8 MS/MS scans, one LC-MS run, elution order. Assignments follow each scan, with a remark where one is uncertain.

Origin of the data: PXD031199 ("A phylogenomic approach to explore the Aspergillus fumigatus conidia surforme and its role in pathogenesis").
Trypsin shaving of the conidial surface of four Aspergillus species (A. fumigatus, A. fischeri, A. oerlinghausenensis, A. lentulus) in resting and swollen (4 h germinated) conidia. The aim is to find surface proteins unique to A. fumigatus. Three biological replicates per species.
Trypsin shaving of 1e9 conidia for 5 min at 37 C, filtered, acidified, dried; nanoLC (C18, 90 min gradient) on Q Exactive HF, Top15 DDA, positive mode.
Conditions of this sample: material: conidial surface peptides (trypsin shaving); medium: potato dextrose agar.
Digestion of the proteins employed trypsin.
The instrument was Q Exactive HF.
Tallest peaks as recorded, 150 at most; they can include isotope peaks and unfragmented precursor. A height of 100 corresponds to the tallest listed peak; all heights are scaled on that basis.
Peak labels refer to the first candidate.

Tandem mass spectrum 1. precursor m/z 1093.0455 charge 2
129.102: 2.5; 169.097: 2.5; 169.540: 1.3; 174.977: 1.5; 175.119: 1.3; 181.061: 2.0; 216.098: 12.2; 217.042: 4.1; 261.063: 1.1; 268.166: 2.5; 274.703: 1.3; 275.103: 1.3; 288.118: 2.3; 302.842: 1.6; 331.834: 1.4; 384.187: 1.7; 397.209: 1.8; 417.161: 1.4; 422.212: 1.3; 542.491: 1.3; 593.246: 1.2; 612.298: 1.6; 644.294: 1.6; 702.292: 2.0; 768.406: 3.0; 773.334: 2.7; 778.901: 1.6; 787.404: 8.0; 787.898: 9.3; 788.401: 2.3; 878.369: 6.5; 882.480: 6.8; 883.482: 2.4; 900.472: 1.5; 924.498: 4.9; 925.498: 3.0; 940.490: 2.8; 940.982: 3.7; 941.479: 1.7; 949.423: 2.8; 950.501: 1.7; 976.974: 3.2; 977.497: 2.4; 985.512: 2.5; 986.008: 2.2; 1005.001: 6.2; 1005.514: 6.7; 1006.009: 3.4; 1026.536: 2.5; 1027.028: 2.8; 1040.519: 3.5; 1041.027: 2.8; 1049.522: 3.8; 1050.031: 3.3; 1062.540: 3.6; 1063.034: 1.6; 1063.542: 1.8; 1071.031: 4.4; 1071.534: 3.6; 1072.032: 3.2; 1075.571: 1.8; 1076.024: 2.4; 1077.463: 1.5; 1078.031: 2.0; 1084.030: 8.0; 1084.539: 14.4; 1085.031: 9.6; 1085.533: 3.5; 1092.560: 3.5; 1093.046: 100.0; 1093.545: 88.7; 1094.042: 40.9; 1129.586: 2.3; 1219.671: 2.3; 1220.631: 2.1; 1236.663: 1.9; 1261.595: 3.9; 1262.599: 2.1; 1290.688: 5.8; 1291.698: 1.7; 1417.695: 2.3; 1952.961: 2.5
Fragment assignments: 593.246 (y6) | 878.369 (y9) | 949.423 (y10) | 1261.595 (y13) | 1417.695 (y14) | 787.404 (y15++) | 985.512 (y19++) | 1049.522 (y20++) | 216.098 (b2) | 384.187 (b4) | 612.298 (b6) | 768.406 (b7) | 924.498 (b8) | 1236.663 (b11) | 940.490 (b18++) | 1005.001 (b19++) | 1040.519 (b20++) | 288.118 (y3-H2O) | 417.161 (y4-H2O) | 778.901 (y15-NH3++) | 1952.961 (y19-NH3) | 976.974 (y19-NH3++) | 1219.671 (b11-NH3) | 1290.688 (b12-NH3) | 1084.030 (precursor-H2O++) | 1084.539 (precursor-NH3++) | 1093.046 (precursor++) | 169.097 (int(PA)) | 268.166 (int(PAV)) | 397.209 (int(PAVE)) | 925.498 (b8 13C) | 986.008 (y19++ 13C) | 1041.027 (b20++ 13C) | 1050.031 (y20++ 13C) | 1093.545 (precursor++ 13C) | 1094.042 (precursor++ 13C2) | 1262.599 (y13 13C) | 1291.698 (b12-NH3 13C)
First choice: SQPAVERRPSKAPSTTGEEAS
Reliability: 0.99

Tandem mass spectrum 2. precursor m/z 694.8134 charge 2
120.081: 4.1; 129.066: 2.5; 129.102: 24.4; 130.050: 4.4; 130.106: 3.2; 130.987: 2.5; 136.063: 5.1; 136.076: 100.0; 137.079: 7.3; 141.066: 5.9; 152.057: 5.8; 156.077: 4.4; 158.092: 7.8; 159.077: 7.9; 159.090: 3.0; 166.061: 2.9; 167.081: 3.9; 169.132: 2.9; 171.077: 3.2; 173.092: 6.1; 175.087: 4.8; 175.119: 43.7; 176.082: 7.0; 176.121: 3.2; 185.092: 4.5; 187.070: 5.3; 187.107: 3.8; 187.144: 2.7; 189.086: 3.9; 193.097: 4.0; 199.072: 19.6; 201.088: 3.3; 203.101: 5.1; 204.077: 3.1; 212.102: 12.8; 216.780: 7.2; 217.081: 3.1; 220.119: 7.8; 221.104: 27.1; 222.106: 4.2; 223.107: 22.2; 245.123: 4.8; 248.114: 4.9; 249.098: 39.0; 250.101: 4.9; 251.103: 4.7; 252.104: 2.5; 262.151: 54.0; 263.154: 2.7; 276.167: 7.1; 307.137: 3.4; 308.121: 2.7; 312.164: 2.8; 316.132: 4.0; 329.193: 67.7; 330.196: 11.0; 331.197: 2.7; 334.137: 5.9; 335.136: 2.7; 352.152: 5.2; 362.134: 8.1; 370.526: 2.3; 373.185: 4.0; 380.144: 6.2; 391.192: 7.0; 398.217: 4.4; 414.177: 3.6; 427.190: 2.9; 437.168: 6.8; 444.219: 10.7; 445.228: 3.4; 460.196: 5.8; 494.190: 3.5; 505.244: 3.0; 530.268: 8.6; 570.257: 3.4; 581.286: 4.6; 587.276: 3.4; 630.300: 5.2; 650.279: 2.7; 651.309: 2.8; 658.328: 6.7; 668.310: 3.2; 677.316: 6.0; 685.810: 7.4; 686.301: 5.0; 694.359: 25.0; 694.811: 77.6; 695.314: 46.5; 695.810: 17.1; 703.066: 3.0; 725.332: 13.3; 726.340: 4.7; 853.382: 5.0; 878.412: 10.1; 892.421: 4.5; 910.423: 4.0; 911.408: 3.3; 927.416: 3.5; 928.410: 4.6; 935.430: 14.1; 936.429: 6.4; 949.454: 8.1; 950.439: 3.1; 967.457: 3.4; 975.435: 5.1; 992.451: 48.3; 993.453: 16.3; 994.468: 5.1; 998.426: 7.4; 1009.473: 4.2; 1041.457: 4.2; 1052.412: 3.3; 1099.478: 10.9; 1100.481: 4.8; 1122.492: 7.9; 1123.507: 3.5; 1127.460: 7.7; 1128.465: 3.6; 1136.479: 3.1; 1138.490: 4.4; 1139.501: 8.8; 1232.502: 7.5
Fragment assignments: 175.119 (y1) | 262.151 (y2) | 391.192 (y3) | 1009.473 (y9) | 505.244 (y9++) | 630.300 (y11++) | 130.050 (b1) | 217.081 (b2) | 380.144 (b3) | 437.168 (b4) | 494.190 (b5) | 998.426 (b9) | 1127.460 (b10) | 158.092 (y1-NH3) | 245.123 (y2-NH3) | 373.185 (y3-H2O) | 530.268 (y4-NH3) | 658.328 (y5-NH3) | 878.412 (y7-NH3) | 935.430 (y8-NH3) | 992.451 (y9-NH3) | 199.072 (b2-H2O) | 362.134 (b3-H2O) | 189.086 (a2) | 352.152 (a3) | 1099.478 (a10) | 685.810 (precursor-H2O++) | 686.301 (precursor-NH3++) | 694.811 (precursor++) | 223.107 (int(SY-CO)) | 251.103 (int(SY)) | 335.136 (int(YGGG)) | 136.076 (imm. Y) | 137.079 (imm. Y 13C) | 176.121 (y1 13C) | 263.154 (y2 13C) | 695.314 (precursor++ 13C) | 695.810 (precursor++ 13C2) | 936.429 (y8-NH3 13C) | 993.453 (y9-NH3 13C) | 1100.481 (a10 13C) | 1128.465 (b10 13C)
First choice: [Acetyl]-SSYGGGYQRESR
Reliability: 0.99

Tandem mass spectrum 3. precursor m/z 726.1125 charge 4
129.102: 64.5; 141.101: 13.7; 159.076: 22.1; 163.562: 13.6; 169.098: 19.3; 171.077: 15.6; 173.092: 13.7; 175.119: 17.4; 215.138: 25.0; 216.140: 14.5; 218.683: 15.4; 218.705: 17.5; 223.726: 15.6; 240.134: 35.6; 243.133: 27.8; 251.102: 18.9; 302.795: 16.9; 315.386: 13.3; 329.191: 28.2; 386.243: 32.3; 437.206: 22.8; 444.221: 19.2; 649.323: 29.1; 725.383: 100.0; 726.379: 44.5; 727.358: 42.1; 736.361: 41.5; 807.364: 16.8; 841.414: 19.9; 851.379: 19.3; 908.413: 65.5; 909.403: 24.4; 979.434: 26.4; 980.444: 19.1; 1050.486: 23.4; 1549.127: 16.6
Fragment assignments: 175.119 (y1) | 649.323 (y6) | 736.361 (y7) | 851.379 (y8) | 908.413 (y9) | 979.434 (y10) | 1050.486 (y11) | 841.414 (b8) | 329.191 (y3-H2O) | 444.221 (y4-NH3) | 240.134 (b2-NH3) | 141.101 (int(PA-CO)) | 159.076 (int(AS)) | 169.098 (int(PA)) | 173.092 (int(TA)) | 215.138 (int(IE-CO)) | 243.133 (int(IE)) | 980.444 (y10 13C)
First choice: QKINEGNGVIEKGQPASTAAGDSTSNATR
Reliability: 0.90

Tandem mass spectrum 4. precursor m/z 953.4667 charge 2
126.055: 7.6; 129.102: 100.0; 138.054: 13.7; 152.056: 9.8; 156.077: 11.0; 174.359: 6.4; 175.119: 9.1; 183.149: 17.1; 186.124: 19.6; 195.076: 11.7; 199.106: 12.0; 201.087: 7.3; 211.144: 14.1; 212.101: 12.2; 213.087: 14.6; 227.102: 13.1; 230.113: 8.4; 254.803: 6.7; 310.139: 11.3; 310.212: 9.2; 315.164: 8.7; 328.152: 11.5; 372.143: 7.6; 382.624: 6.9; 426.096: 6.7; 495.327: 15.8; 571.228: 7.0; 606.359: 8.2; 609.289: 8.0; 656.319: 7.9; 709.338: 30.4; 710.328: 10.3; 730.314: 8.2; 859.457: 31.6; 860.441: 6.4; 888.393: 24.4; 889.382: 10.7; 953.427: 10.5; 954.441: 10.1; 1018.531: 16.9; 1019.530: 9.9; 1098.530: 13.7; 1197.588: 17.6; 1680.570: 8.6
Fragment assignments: 709.338 (y7) | 1018.531 (y10) | 730.314 (b6) | 888.393 (b8) | 1098.530 (b10) | 1197.588 (b11) | 211.144 (b2-NH3) | 310.212 (int(PLV)) | 315.164 (int(GKE)) | 495.327 (int(PLVGK)) | 1019.530 (y10 13C)
First choice: KVEDEESAPLVGKETSST
Reliability: 0.60
Alternatives: anything else, probability 0.40

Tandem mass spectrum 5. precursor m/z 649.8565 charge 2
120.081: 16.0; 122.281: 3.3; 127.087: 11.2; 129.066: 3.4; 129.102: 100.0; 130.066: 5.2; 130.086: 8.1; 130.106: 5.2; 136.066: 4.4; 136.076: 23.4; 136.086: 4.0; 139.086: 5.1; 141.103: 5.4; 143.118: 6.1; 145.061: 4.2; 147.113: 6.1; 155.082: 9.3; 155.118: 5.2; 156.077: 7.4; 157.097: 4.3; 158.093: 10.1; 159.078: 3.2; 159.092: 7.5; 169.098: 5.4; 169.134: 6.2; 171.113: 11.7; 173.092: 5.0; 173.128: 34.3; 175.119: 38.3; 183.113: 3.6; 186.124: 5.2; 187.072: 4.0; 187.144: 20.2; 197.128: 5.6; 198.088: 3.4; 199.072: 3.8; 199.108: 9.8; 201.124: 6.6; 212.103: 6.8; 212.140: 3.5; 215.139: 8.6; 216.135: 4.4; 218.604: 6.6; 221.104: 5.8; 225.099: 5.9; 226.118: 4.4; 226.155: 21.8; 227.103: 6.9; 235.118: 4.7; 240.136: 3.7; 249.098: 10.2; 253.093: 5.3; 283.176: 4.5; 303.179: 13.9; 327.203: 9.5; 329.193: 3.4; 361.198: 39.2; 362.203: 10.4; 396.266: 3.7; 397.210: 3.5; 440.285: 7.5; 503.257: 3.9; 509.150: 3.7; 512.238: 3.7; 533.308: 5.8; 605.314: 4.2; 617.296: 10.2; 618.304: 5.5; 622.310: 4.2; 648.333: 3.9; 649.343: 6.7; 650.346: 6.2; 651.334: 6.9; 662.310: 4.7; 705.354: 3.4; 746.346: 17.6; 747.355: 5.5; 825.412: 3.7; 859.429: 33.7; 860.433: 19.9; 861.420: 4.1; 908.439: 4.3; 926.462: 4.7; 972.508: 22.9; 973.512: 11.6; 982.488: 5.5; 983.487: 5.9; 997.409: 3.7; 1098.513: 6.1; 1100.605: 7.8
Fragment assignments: 175.119 (y1) | 303.179 (y3) | 503.257 (y5) | 617.296 (y6) | 746.346 (y7) | 859.429 (y8) | 972.508 (y9) | 1100.605 (y10) | 199.108 (b2) | 327.203 (b3) | 440.285 (b4) | 158.093 (y1-NH3) | 171.113 (a2) | 618.304 (y6 13C) | 747.355 (y7 13C) | 860.433 (y8 13C) | 973.512 (y9 13C)
First choice: TPKIIENAEGAR
Reliability: 0.99

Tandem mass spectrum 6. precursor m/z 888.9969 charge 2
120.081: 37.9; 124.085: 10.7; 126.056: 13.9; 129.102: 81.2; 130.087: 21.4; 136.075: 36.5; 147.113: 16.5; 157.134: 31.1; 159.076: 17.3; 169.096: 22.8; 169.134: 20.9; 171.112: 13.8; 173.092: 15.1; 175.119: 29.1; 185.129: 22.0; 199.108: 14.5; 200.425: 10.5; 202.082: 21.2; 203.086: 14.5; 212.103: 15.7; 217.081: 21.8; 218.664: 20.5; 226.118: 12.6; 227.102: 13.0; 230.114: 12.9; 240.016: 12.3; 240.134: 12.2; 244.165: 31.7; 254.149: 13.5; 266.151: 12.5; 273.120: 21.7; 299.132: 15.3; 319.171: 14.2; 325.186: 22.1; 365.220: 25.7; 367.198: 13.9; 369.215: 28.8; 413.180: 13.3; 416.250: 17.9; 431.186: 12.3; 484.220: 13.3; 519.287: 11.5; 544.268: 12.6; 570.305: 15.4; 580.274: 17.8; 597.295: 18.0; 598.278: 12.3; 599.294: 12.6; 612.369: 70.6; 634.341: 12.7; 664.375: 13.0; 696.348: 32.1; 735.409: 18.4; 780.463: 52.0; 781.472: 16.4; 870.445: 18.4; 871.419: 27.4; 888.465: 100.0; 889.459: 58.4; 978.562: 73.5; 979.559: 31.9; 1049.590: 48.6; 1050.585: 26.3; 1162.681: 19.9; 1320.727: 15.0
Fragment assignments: 147.113 (y1) | 244.165 (y2) | 416.250 (y4) | 612.369 (y6) | 780.463 (y8) | 978.562 (y10) | 1049.590 (y11) | 1162.681 (y12) | 1320.727 (y14) | 185.129 (b2) | 544.268 (b6) | 129.102 (y1-H2O) | 130.087 (y1-NH3) | 325.186 (b4-H2O) | 597.295 (b7-H2O) | 598.278 (b7-NH3) | 157.134 (a2) | 266.151 (int(PAP)) | 273.120 (int(GTN)) | 365.220 (int(PAPV)) | 367.198 (int(APTP)) | 369.215 (int(APVT)) | 781.472 (y8 13C) | 979.559 (y10 13C) | 1050.585 (y11 13C)
First choice: AIGTNSAIAPTPAPVTAPK
Reliability: 0.99

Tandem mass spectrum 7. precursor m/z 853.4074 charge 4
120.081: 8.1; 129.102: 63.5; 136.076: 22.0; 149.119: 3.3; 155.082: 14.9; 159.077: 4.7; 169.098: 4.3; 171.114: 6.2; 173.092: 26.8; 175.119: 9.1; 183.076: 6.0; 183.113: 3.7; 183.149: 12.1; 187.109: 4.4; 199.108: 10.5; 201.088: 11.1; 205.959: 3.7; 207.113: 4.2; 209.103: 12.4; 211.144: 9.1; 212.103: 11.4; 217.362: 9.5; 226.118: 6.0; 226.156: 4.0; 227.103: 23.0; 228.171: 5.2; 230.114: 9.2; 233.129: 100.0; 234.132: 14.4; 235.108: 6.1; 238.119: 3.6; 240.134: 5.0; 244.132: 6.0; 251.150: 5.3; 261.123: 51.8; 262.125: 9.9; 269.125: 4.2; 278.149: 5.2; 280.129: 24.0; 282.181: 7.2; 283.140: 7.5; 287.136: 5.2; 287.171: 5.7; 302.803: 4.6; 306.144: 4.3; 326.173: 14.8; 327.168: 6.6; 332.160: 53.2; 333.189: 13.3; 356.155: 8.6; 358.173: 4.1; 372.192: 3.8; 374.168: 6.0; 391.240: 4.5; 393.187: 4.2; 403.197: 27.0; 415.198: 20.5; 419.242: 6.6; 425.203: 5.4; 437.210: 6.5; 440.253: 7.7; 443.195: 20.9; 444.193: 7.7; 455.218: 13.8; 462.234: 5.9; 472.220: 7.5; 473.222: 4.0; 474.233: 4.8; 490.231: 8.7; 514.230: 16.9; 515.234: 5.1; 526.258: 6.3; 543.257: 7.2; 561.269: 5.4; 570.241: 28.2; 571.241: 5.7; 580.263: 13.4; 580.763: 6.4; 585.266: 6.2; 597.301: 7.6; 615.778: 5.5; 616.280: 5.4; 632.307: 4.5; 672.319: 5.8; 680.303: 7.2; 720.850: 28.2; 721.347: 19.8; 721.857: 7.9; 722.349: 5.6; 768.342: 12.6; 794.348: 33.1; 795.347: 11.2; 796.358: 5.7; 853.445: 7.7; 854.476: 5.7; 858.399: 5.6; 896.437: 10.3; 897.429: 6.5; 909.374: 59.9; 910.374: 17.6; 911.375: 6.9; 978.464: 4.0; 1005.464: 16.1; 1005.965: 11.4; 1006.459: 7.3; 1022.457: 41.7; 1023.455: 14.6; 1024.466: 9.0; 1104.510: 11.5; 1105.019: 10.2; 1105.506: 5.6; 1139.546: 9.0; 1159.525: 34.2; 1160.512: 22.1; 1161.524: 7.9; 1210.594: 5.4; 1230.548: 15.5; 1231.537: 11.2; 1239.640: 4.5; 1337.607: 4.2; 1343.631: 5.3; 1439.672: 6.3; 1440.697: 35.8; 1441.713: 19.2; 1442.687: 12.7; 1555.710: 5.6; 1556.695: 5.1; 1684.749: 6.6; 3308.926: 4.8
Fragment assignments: 175.119 (y1) | 333.189 (y3) | 462.234 (y4) | 680.303 (y6) | 794.348 (y7) | 909.374 (y8) | 1022.457 (y9) | 1159.525 (y10) | 580.263 (y10++) | 1230.548 (y11) | 615.778 (y11++) | 1343.631 (y12) | 672.319 (y12++) | 1440.697 (y13) | 720.850 (y13++) | 1555.710 (y14) | 1684.749 (y15) | 1005.464 (y18++) | 1104.510 (y20++) | 201.088 (b2) | 183.076 (b2-H2O) | 280.129 (b3-H2O) | 443.195 (b4-H2O) | 514.230 (b5-H2O) | 585.266 (b6-H2O) | 173.092 (a2) | 212.103 (int(AAS-H2O)) | 230.114 (int(AAS)) | 282.181 (int(PLA)) | 287.136 (int(SAAG)) | 306.144 (int(YAA)) | 326.173 (int(PEV)) | 332.160 (int(APY)) | 403.197 (int(APYA)) | 419.242 (int(PLAH)) | 425.203 (int(PTPE)) | 490.231 (int(PYAAS)) | 561.269 (int(PYAASA)) | 570.241 (int(PEVED)) | 136.076 (imm. Y) | 515.234 (b5-H2O 13C) | 571.241 (int(PEVED) 13C) | 580.763 (y10++ 13C) | 616.280 (y11++ 13C) | 721.347 (y13++ 13C) | 795.347 (y7 13C) | 910.374 (y8 13C) | 911.375 (y8 13C2) | 1005.965 (y18++ 13C) | 1006.459 (y18++ 13C2) | 1023.455 (y9 13C) | 1024.466 (y9 13C2) | 1105.019 (y20++ 13C)
First choice: EAPYAASAAGSVKPTPEVEDPLAHIDNSMEASR
Reliability: 0.99

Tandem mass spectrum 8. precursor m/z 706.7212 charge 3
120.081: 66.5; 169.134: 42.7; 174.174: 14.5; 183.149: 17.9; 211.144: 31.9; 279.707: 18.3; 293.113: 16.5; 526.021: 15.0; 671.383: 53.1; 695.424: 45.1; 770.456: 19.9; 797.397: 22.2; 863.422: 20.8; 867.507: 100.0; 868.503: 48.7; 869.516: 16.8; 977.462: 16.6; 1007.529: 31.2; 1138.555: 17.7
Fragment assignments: 671.383 (y7) | 770.456 (y8) | 867.507 (y9) | 797.397 (b9) | 1007.529 (b11) | 1138.555 (b12) | 183.149 (int(PI-CO)) | 211.144 (int(PI)) | 868.503 (y9 13C)
First choice: GAPARDTGAPIMIPVGPATLGR
Reliability: 0.90